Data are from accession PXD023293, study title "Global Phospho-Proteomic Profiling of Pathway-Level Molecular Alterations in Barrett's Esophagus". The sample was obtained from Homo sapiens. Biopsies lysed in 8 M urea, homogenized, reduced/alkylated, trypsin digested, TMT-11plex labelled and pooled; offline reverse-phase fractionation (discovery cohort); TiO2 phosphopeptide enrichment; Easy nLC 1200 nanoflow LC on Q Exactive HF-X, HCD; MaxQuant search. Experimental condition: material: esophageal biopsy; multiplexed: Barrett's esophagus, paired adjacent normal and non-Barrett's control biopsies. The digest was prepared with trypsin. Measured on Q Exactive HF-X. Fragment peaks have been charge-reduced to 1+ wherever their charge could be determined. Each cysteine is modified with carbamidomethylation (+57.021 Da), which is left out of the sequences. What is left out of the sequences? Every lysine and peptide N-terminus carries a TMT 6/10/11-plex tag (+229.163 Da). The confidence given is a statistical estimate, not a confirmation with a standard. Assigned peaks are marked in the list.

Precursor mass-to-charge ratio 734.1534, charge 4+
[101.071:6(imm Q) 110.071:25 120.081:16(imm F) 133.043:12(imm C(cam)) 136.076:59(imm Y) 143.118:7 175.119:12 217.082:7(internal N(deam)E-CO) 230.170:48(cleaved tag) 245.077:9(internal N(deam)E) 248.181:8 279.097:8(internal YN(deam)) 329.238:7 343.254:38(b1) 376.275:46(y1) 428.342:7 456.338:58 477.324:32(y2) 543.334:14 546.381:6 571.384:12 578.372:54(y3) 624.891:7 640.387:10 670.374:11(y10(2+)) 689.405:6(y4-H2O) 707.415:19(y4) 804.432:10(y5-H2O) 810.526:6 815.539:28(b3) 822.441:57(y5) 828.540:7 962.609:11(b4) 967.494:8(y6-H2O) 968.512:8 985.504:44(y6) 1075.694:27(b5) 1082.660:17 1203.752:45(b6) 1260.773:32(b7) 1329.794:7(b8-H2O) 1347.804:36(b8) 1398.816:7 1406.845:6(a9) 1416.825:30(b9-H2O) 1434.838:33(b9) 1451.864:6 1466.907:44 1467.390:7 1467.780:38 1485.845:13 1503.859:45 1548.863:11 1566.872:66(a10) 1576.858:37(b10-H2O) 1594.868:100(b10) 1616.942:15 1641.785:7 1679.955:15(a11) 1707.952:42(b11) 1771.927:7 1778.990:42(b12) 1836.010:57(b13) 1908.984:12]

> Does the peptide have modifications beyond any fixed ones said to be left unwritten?
Yes, the peptide carries deamidation on N16.

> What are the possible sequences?
IKDFLQGSSCIAGIYN(deam)ETTK - 99%

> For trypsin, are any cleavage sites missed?
1 in total, after K2.

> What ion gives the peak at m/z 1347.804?
m/z 1347.804 is labelled b8, which refers to the first 8 residues (IKDFLQGS), charge 1+.

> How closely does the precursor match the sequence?
The expected m/z is 734.1529, making the error +0.7 ppm.

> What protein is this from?
Desmoplakin (DSP, P15924), residues 2250 to 2269.